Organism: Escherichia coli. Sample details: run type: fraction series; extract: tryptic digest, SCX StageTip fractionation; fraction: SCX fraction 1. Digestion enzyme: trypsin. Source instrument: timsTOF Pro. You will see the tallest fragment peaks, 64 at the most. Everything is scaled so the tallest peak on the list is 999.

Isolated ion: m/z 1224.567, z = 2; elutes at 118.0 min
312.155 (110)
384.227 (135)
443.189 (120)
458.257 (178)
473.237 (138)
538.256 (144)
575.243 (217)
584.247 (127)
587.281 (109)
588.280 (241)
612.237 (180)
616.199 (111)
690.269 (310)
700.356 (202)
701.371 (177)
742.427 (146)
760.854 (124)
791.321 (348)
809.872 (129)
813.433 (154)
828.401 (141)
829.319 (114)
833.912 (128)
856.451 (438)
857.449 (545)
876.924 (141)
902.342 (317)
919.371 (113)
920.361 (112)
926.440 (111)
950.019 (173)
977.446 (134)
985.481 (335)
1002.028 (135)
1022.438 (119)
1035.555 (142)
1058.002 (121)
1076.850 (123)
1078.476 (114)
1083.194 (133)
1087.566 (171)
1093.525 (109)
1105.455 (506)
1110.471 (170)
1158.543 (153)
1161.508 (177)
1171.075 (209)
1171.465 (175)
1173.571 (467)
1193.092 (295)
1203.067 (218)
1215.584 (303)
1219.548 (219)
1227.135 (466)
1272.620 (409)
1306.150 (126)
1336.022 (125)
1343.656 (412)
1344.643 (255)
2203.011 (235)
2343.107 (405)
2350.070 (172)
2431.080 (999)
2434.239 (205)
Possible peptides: {"MNIDTDTQWATWEGVLNYYK": "very strong, 99%"}
Monoisotopic mass: 2447.1104 Da
Bond coverage: 12 of 19
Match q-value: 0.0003
Organism: Escherichia coli
Residues whose order the peaks leave open: M1-N2, I3-T5, T11-W12, G14-V15, Y18-K20
Annotated peaks: y3 at 473.237, b5 at 575.243, y4 at 587.281, b6 at 690.269, y5 at 700.356, b7 at 791.321, y7 at 856.451, b8-NH3 at 902.342, b8 at 919.371, y8 at 985.481, b9 at 1105.455, y10 at 1272.620, y11 at 1343.656, y18 at 2203.011